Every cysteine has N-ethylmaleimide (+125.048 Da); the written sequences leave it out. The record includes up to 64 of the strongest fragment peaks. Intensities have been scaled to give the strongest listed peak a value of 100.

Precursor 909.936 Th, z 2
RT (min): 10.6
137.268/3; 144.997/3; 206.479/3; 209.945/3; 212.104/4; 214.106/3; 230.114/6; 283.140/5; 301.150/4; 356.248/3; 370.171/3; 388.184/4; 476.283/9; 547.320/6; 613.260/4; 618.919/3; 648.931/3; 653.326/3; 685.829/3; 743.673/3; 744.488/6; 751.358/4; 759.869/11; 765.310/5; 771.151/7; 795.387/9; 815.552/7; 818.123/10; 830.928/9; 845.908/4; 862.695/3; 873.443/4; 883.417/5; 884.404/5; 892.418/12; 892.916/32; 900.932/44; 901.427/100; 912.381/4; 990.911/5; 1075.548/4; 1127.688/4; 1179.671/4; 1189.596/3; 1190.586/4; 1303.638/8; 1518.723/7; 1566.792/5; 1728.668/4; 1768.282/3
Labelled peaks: 212.104 -> b2-H2O; 230.114 -> b2; 283.140 -> b3-H2O; 301.150 -> b3; 370.171 -> b4-H2O; 388.184 -> b4; 476.283 -> y4; 547.320 -> y5; 613.260 -> b6-NH3; 751.358 -> y14-NH3++; 759.869 -> y14++; 795.387 -> y15++; 845.908 -> y16++; 873.443 -> y8-NH3; 900.932 -> prec-H2O++; 901.427 -> prec-NH3++; 912.381 -> b9-NH3; 1075.548 -> y10; 1189.596 -> y11; 1303.638 -> y12; 1518.723 -> y14
Sequence: QTASQNNNAQNTASNKK - 99%
Mods: none
Chemical formula: C70H119N27O30
Calculated mass: 1817.8616 Da
Protein match: La-related protein 1 (larp, Q9VAW5)
Protein's organism: Drosophila melanogaster
Residues the ladder does not order: N8-T12, S14-K17

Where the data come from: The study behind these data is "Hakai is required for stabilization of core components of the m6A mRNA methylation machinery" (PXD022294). Organism(s): Drosophila melanogaster. Sample details: strain: S2R+; material: cells; genotype: control knockdown (lacZ dsRNA). The protein sample was treated with trypsin for digestion. Run on Q Exactive Plus, fragmented with HCD.